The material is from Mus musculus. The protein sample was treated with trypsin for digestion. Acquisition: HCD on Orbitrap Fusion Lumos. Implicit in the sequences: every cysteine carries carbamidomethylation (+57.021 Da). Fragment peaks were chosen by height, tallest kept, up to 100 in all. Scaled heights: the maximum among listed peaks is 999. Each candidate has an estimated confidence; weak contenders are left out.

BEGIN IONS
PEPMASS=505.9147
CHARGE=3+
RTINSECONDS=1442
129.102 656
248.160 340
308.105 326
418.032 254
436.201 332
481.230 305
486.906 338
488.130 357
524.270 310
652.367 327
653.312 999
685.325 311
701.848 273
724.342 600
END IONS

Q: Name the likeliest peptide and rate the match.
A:
  KFCK[GG]NAEEFTK - 0.95

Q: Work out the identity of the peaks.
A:
653.312: y(5)
129.102: y(1)-H2O
724.342: y(6)
248.160: y(2)
436.201: b(3)
308.105: FC internal
524.270: y(4)

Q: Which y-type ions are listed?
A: y2, y4, y5 and y6.